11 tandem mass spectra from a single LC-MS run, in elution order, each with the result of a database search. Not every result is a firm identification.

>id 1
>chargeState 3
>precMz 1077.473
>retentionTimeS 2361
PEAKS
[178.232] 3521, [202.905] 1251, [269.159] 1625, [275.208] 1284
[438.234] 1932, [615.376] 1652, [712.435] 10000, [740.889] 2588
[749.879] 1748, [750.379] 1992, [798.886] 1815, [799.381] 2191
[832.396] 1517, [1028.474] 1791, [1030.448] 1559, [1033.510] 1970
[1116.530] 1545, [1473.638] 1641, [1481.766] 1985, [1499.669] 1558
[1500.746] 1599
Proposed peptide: GGSLGC[+57.0215]QTETDPDTQSPPYMGATS[+79.9663]PPKDKK
Chance of being right: 0.50
Could also be: other (prob. 0.50)
Peak identities: [(712.435, "y6"), (799.381, "y14++ iso1"), (750.379, "y14-H3PO4++ iso1"), (1033.510, "y9-H2O"), (438.234, "int. PPKD"), (798.886, "y14++"), (749.879, "y14-H3PO4++"), (615.376, "y5"), (1499.669, "y13"), (275.208, "y2")]

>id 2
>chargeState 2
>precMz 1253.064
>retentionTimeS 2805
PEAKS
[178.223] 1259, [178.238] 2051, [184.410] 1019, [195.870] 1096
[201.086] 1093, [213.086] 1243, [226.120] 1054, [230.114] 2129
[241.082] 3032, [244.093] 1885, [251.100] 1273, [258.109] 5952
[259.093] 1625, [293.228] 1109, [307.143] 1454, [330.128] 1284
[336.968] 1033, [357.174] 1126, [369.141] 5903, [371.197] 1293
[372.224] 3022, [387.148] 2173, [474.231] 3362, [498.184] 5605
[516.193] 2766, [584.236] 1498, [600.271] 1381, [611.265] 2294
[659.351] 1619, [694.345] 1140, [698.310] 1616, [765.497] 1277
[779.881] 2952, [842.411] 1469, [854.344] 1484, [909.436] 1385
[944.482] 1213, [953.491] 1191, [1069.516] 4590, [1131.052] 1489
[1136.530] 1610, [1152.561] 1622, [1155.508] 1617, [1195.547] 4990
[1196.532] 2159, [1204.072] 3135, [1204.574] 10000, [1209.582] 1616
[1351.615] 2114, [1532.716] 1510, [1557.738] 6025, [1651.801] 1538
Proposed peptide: EEQELQDIQSRSKEQLNS[+79.9663]YT
Chance of being right: 0.20
Could also be: EEQELQDIQS[+79.9663]RSKEQLNSYT (prob. 0.20); EEQELQDIQSRS[+79.9663]KEQLNSYT (prob. 0.15); other (prob. 0.45)
Peak identities (top candidate): [(369.141, "b3-H2O"), (498.184, "b4-H2O"), (1204.072, "prec-H3PO4++"), (241.082, "b2-H2O"), (516.193, "b4"), (611.265, "b5-H2O"), (387.148, "b3"), (259.093, "b2"), (854.344, "b7-H2O"), (842.411, "b14-NH3++"), (357.174, "int. LQD")]

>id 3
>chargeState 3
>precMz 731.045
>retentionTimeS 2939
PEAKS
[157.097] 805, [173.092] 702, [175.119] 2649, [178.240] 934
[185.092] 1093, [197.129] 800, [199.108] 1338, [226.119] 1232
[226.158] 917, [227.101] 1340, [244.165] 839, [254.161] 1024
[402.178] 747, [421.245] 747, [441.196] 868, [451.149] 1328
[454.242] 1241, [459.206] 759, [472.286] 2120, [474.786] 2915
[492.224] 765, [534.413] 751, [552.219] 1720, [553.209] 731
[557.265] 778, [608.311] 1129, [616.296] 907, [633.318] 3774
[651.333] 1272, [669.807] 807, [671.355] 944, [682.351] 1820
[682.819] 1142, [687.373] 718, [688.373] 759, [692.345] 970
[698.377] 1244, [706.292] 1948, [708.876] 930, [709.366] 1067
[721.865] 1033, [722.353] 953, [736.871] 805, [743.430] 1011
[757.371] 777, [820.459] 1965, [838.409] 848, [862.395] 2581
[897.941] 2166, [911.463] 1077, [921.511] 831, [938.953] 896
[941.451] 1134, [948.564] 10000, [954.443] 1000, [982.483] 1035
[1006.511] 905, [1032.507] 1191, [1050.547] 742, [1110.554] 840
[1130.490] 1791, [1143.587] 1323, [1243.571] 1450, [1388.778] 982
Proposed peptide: LRS[+79.9663]DPGPPTEIPGPRPSPLK
Chance of being right: 0.90
Intensity explained: 34% | Backbone bonds with an ion: 5 of 19
Peak identities: [(948.564, "y9"), (474.786, "y9++"), (820.459, "y16++"), (706.292, "b6"), (1130.490, "b10"), (552.219, "b4"), (1243.571, "b11"), (454.242, "b4-H3PO4"), (1032.507, "b10-H3PO4"), (608.311, "b6-H3PO4"), (743.430, "y14++"), (1388.778, "y13"), (492.224, "b9-H2O++"), (402.178, "b7++")]

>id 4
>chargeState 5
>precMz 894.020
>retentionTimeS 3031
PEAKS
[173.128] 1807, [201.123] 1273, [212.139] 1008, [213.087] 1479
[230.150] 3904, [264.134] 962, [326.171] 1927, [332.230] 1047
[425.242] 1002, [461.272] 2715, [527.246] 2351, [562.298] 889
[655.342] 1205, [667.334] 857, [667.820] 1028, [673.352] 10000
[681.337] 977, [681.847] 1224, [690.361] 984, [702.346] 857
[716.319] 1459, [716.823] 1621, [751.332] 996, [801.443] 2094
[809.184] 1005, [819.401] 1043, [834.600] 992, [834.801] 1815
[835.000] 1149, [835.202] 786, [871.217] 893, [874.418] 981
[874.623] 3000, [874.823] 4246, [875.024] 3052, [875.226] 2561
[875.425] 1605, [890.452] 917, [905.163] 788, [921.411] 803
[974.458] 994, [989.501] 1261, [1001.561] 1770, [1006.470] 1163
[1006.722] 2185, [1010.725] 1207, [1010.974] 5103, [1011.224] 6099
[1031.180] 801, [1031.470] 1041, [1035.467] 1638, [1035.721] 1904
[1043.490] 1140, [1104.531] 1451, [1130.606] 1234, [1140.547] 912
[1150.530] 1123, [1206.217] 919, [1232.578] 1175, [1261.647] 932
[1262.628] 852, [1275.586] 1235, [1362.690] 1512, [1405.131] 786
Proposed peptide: VTKPDLVHQEAVDKEESYES[+79.9663]SGEHESLTMESLKPDEGKK
Chance of being right: 0.30
Could also be: VTKPDLVHQEAVDKEESYESS[+79.9663]GEHESLTMESLKPDEGKK (prob. 0.25); VTKPDLVHQEAVDKEESYESSGEHES[+79.9663]LTMESLKPDEGKK (prob. 0.20); VTKPDLVHQEAVDKEES[+79.9663]YESSGEHESLTMESLKPDEGKK (prob. 0.15); other (prob. 0.10)
Peak identities (top candidate): [(673.352, "y6"), (874.823, "prec-H3PO4^5 iso2"), (875.024, "prec-H3PO4^5 iso3"), (874.623, "prec-H3PO4^5 iso1"), (461.272, "y4"), (527.246, "int. PDEGK"), (801.443, "y7"), (326.171, "int. PDL"), (173.128, "a2"), (1001.561, "y9"), (1035.467, "b27+++"), (1362.690, "y12"), (201.123, "b2"), (1275.586, "y23-H3PO4++"), (1130.606, "y10"), (681.847, "y12++"), (655.342, "y6-H2O"), (1150.530, "y21-H3PO4++"), (332.230, "y3"), (425.242, "int. PDLV"), (690.361, "int. PDLVHQ"), (874.418, "prec-H3PO4^5"), (1261.647, "y11"), (562.298, "int. PDLVH")]

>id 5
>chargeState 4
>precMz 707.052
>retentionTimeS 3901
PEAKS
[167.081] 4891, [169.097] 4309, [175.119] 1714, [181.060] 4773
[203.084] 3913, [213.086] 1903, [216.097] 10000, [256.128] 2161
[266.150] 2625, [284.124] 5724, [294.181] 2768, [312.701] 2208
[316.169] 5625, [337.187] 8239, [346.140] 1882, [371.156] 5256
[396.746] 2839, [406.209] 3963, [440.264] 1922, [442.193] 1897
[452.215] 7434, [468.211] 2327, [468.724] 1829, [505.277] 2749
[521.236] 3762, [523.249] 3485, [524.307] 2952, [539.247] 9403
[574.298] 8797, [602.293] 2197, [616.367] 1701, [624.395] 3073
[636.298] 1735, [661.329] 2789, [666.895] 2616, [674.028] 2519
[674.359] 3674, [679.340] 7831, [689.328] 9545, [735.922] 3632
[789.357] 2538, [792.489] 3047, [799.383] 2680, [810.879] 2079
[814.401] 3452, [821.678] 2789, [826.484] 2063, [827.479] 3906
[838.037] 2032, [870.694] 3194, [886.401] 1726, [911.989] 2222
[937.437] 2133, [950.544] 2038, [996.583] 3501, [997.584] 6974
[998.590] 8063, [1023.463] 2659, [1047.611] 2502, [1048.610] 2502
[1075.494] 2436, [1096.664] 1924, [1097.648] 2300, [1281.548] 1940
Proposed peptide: SQFSESESRS[+79.9663]PLEEESHSTWMFK
Chance of being right: 0.40
Could also be: SQFSES[+79.9663]ESRSPLEEESHSTWMFK (prob. 0.15); SQFS[+79.9663]ESESRSPLEEESHSTWMFK (prob. 0.15); SQFSESES[+79.9663]RSPLEEESHSTWMFK (prob. 0.15)
Peak identities (top candidate): [(216.097, "b2"), (870.694, "y21+++"), (821.678, "y20+++"), (294.181, "y2"), (799.383, "y6"), (1023.463, "y8"), (810.879, "y13++"), (1281.548, "y10"), (346.140, "b3-NH3"), (468.724, "y7++")]

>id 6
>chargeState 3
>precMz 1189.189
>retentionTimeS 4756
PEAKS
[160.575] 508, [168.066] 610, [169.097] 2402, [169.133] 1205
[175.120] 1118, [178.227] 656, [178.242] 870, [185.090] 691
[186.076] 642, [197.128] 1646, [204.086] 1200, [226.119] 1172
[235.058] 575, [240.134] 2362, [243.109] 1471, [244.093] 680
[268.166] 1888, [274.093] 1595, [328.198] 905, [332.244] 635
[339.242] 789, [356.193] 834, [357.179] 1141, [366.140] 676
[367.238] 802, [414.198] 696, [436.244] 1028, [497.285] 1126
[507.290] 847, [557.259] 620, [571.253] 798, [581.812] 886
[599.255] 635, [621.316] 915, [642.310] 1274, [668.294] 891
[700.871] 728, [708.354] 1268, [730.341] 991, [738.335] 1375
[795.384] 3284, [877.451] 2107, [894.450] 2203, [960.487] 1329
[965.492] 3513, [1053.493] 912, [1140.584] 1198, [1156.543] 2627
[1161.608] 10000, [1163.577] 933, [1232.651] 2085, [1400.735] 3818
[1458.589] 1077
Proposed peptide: AGNLYDIS[+79.9663]EDNS[+79.9663]LQELDQPAAPVAVSSNASTTK
Chance of being right: 0.70
Could also be: AGNLY[+79.9663]DIS[+79.9663]EDNSLQELDQPAAPVAVSSNASTTK (prob. 0.10); AGNLY[+79.9663]DISEDNS[+79.9663]LQELDQPAAPVAVSSNASTTK (prob. 0.05)
Peak identities (top candidate): [(1161.608, "y12"), (1400.735, "y15"), (965.492, "y10"), (795.384, "y8"), (1156.543, "prec-H3PO4+++"), (169.097, "int. PA"), (240.134, "int. PAA"), (894.450, "y9"), (1232.651, "y13"), (268.166, "int. APV"), (197.128, "int. PV"), (243.109, "b3"), (708.354, "y7"), (169.133, "int. PV-CO"), (226.119, "int. QP"), (357.179, "int. LDQ"), (436.244, "y4"), (730.341, "b7-NH3"), (621.316, "y6"), (328.198, "a4"), (507.290, "int. PAAPVA"), (356.193, "b4"), (700.871, "y15++"), (244.093, "int. DQ")]

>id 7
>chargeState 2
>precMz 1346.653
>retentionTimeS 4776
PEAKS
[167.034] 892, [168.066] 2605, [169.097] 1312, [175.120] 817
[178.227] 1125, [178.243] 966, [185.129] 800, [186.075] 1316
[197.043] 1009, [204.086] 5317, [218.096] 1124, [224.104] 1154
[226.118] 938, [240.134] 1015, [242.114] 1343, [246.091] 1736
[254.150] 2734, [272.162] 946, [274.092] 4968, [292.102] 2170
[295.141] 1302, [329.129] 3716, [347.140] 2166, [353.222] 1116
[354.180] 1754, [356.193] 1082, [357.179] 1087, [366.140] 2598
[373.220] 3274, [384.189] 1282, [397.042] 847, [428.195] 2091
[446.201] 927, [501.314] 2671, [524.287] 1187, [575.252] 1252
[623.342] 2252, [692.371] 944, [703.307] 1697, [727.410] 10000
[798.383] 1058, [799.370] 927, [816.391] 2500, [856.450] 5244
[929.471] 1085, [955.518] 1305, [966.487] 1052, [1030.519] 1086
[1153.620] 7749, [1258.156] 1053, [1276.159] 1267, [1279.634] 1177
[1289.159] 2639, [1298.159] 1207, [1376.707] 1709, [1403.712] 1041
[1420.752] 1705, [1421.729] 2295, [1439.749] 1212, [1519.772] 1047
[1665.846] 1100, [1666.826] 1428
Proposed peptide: NMTVEQLLTGSPTS[+79.9663]PTVEPEKPTR
Chance of being right: 0.85
Could also be: NMTVEQLLTGS[+79.9663]PTSPTVEPEKPTR (prob. 0.10)
Intensity explained: 54% | Backbone bonds with an ion: 15 of 23
Peak identities (top candidate): [(727.410, "y6"), (1153.620, "y10"), (856.450, "y7"), (329.129, "b3-H2O"), (373.220, "y3"), (254.150, "int. LTG-H2O"), (501.314, "y4"), (816.391, "b7"), (347.140, "b3"), (428.195, "b4-H2O"), (246.091, "b2"), (1420.752, "y13-H3PO4"), (703.307, "b6"), (242.114, "int. GSP"), (955.518, "y8"), (575.252, "b5"), (224.104, "int. GSP-H2O"), (218.096, "a2"), (1665.846, "y16-H3PO4"), (357.179, "int. VEQ"), (1030.519, "b9"), (929.471, "b8"), (356.193, "y3-NH3"), (798.383, "b7-H2O"), (272.162, "int. LTG"), (446.201, "b4"), (799.370, "b7-NH3"), (175.120, "y1")]

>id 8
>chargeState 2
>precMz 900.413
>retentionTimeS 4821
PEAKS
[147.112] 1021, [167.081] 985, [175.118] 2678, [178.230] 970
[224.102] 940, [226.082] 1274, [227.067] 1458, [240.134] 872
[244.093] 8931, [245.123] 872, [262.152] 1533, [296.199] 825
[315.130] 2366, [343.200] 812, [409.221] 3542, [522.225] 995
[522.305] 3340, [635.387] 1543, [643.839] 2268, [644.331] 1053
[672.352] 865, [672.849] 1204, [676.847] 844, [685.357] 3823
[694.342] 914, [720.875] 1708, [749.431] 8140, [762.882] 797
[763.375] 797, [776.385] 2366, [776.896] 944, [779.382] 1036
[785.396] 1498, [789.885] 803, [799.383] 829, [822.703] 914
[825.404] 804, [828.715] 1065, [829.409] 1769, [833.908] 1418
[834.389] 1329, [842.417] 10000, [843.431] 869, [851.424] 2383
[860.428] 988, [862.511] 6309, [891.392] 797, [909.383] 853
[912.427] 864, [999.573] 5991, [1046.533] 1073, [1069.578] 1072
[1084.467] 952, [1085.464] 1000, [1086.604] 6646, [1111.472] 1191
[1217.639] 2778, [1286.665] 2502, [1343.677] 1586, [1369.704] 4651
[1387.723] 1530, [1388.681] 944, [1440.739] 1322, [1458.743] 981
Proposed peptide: DQATS[+79.9663]MSHINLLFSR
Chance of being right: 0.98
Intensity explained: 54% | Backbone bonds with an ion: 12 of 14
Peak identities: [(244.093, "b2"), (749.431, "y6"), (1086.604, "y9"), (862.511, "y7"), (999.573, "y8"), (409.221, "y3"), (522.305, "y4"), (1217.639, "y10"), (175.118, "y1"), (1286.665, "y11-H3PO4"), (851.424, "prec-H3PO4++"), (315.130, "b3"), (643.839, "y11-H3PO4++"), (635.387, "y5"), (262.152, "y2"), (1387.723, "y12-H3PO4"), (227.067, "b2-NH3"), (834.389, "y14-NH3++"), (226.082, "b2-H2O"), (1069.578, "y9-NH3"), (1458.743, "y13-H3PO4"), (245.123, "y2-NH3")]

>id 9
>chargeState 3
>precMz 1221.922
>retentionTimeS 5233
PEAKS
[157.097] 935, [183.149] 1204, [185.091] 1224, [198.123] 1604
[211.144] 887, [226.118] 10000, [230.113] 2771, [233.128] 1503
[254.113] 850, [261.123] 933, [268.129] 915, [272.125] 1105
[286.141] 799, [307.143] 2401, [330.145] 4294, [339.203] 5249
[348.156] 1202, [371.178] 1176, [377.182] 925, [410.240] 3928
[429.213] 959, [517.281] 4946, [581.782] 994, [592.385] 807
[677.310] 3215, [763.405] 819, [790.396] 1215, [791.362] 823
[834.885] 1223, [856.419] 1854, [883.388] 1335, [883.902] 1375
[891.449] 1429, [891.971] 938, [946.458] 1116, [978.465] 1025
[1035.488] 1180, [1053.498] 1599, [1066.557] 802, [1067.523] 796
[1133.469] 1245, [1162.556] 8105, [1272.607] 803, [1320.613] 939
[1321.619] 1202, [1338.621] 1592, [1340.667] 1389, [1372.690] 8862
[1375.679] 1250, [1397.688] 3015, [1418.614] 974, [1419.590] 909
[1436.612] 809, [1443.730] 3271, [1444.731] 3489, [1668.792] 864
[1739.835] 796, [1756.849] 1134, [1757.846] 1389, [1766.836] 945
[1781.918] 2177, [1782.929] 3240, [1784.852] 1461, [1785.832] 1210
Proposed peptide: SPSVS[+79.9663]PDRGSTPTSPYSVPQIAPLPSSTLC[+57.0215]PIC[+57.0215]K
Chance of being right: 0.75
Could also be: SPSVSPDRGST[+79.9663]PTSPYSVPQIAPLPSSTLC[+57.0215]PIC[+57.0215]K (prob. 0.05); other (prob. 0.20)
Peak identities (top candidate): [(226.118, "int. PQ"), (1372.690, "y12"), (1162.556, "y10"), (339.203, "int. PQI"), (517.281, "y4"), (330.145, "int. SPY-H2O"), (410.240, "int. PQIA"), (1444.731, "y13 iso1"), (1443.730, "y13"), (1782.929, "y16 iso1"), (677.310, "y5"), (307.143, "y2"), (1781.918, "y16"), (198.123, "int. PQ-CO"), (1053.498, "b11-H3PO4"), (1338.621, "b14-H3PO4"), (233.128, "int. PY-CO"), (1784.852, "b18-H3PO4"), (891.449, "y7"), (883.388, "b17-H2O++"), (1133.469, "b11-H2O"), (185.091, "b2"), (790.396, "y6"), (183.149, "int. PL-CO"), (348.156, "int. SPY"), (272.125, "b3"), (978.465, "y8"), (581.782, "y10++"), (1418.614, "b14-H2O"), (157.097, "a2"), (261.123, "int. PY"), (268.129, "int. STP-H2O"), (1419.590, "b14-NH3"), (211.144, "int. PL"), (254.113, "b3-H2O"), (1436.612, "b14"), (286.141, "int. STP")]

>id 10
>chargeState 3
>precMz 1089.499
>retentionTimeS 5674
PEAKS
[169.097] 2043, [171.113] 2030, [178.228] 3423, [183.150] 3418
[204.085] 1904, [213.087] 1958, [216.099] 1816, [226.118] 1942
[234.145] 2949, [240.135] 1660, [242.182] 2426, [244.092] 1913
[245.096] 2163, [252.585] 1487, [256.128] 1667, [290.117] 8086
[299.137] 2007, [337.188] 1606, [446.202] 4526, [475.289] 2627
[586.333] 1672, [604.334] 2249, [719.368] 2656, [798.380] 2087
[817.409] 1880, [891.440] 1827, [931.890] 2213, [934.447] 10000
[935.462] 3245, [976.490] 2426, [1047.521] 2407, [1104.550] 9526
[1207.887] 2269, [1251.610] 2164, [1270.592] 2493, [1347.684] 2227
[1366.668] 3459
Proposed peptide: TGMFPS[+79.9663]NFIKELSGESDELGISQDEQLSK
Chance of being right: 0.45
Could also be: TGMFPSNFIKELSGES[+79.9663]DELGISQDEQLSK (prob. 0.20); TGMFPSNFIKELS[+79.9663]GESDELGISQDEQLSK (prob. 0.20)
Peak identities (top candidate): [(934.447, "y8"), (1104.550, "y10"), (290.117, "b3"), (1366.668, "y25-H3PO4++"), (234.145, "y2"), (719.368, "y6"), (475.289, "y4"), (1047.521, "y9"), (604.334, "y5"), (1347.684, "b12-H3PO4"), (171.113, "int. LG"), (244.092, "int. QD"), (216.099, "int. SQ")]

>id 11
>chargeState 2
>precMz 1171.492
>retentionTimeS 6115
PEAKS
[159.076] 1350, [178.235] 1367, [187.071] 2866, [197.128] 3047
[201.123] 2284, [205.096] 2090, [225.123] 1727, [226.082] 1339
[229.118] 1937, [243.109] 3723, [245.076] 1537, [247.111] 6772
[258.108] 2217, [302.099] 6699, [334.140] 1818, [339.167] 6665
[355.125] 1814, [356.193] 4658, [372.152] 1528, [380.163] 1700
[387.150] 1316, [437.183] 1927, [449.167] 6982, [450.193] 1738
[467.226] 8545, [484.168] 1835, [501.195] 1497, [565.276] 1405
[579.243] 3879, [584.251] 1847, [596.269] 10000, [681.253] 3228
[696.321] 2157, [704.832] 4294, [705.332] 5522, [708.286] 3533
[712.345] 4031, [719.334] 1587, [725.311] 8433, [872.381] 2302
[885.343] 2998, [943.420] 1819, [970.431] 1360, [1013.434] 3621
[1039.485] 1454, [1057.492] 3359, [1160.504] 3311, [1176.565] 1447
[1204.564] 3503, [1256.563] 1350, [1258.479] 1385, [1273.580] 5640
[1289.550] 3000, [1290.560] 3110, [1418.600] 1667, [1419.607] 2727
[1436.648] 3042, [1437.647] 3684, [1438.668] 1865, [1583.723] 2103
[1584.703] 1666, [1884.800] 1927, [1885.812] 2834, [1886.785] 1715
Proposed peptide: [-17.0265]-QINQEEFKGFS[+79.9663]YFGEDLMP
Chance of being right: 0.99
Intensity explained: 65% | Backbone bonds with an ion: 9 of 18
Peak identities: [(596.269, "b5"), (467.226, "b4"), (725.311, "b6"), (449.167, "int. FGED"), (247.111, "y2"), (302.099, "int. GED"), (339.167, "b3"), (1273.580, "b11-H3PO4"), (356.193, "int. INQ"), (579.243, "b5-NH3"), (243.109, "int. NQ"), (1437.647, "b12-H3PO4 iso1"), (708.286, "b6-NH3"), (1204.564, "b10"), (1057.492, "b9"), (197.128, "a2"), (1436.648, "b12-H3PO4"), (187.071, "int. GE"), (1885.812, "b16-H3PO4 iso1"), (872.381, "b7"), (201.123, "int. DL-CO"), (258.108, "int. QE"), (1583.723, "b13-H3PO4"), (205.096, "int. GF"), (229.118, "int. DL"), (1884.800, "b16-H3PO4"), (334.140, "int. FGE"), (225.123, "b2"), (245.076, "int. ED"), (372.152, "int. NQE"), (501.195, "int. NQEE"), (1039.485, "b9-H2O"), (1176.565, "a10"), (159.076, "int. GE-CO"), (387.150, "int. QEE")]

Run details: Biological source: Mus musculus. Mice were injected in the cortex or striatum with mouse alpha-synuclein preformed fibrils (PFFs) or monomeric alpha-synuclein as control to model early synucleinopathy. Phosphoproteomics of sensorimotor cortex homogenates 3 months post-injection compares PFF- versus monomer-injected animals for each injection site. Recorded for this sample: strain: C57; material: sensorimotor cortex homogenate; treatment: alpha-synuclein preformed fibrils; time: 3 months post-injection; extract: phosphopeptide enrichment (PolyMAC). Enzyme used for proteolysis: trypsin. These are HCD spectra acquired on Orbitrap Fusion Lumos.